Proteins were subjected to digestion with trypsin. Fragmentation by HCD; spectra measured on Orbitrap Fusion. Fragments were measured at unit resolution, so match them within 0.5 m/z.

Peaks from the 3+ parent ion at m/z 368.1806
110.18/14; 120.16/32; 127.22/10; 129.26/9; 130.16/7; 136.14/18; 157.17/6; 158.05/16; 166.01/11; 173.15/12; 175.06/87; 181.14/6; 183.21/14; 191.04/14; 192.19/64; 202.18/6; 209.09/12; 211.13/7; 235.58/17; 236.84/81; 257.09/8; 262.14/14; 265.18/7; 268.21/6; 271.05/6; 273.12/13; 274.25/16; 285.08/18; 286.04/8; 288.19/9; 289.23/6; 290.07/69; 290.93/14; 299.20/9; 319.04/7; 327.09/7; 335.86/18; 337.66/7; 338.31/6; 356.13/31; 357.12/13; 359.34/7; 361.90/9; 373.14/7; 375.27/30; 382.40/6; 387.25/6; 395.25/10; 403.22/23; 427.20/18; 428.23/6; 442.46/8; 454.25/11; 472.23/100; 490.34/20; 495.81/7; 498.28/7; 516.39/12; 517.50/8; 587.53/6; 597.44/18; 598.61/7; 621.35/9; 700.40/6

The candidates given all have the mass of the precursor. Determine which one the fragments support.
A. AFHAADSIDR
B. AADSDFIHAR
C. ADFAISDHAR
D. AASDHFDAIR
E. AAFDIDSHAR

A: AFHAADSIDR. Totals of matched b and y ions: 12 for A, 4 for B, 4 for C, 6 for D and 5 for E.

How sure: confident
Annotation: 175.06 = y1, 290.07 = y2, 403.22 = y3, 490.34 = y4, 516.39 = y9++, 356.13 = b3, 427.20 = b4, 498.28 = b5, 700.40 = b7, 157.17 = y1-H2O, 158.05 = y1-NH3, 273.12 = y2-NH3, 472.23 = y4-H2O, 191.04 = a2, 120.16 = imm(F), 428.23 = b4 isotope